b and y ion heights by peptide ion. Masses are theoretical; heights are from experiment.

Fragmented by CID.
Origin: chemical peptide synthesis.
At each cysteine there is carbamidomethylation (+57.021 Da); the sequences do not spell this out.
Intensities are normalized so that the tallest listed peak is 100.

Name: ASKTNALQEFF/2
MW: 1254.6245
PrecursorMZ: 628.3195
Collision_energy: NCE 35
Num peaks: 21
287.171 10 b3
313.155 45 y2
388.219 12 b4
407.725 4 b8++
442.197 24 y3
472.246 27 b9++
502.262 34 b5
545.780 100 b10++
549.285 8 y9++
570.256 60 y4
573.299 43 b6
592.801 8 y10++
683.340 31 y5
686.383 90 b7
754.377 11 y6
814.442 72 b8
868.420 7 y7
943.484 79 b9
969.468 21 y8
1090.553 37 b10
1097.563 6 y9

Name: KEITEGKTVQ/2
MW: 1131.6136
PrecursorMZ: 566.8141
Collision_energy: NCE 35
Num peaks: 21
246.145 13 y2
258.145 21 b2
347.193 8 y3
371.229 33 b3
381.703 4 y7++
438.245 4 y8++
444.245 4 b8++
472.277 13 b4
475.287 4 y4
493.779 31 b9++
502.767 4 y9++
532.309 62 y5
601.319 21 b5
658.341 6 b6
661.352 33 y6
762.399 88 y7
786.436 40 b7
875.483 81 y8
887.483 6 b8
986.552 100 b9
1004.526 83 y9

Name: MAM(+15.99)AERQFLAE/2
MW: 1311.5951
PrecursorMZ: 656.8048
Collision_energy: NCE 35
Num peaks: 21
219.098 11 y2
332.182 5 y3
350.120 5 b3
421.157 2 b4
479.250 4 y4
482.248 6 y8++
491.218 10 b8++
547.760 31 b9++
550.200 4 b5
555.766 2 y9++
583.278 100 b10++
591.285 7 y10++
607.309 2 y5
706.301 2 b6
763.410 5 y6
834.360 8 b7
892.452 5 y7
963.489 11 y8
981.428 13 b8
1094.512 42 b9
1165.549 3 b10

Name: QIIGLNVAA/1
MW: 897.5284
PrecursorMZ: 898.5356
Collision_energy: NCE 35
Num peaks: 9
412.255 4 b4
487.287 4 y5
525.340 14 b5
544.309 6 y6
639.382 16 b6
657.393 38 y7
738.451 100 b7
770.477 4 y8
809.488 72 b8

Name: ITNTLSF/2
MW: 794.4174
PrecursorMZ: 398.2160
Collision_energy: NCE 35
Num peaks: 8
166.086 61 y1
253.118 46 y2
329.182 1 b3
366.202 8 y3
467.250 2 y4
543.314 29 b5
630.346 68 b6
682.341 100 y6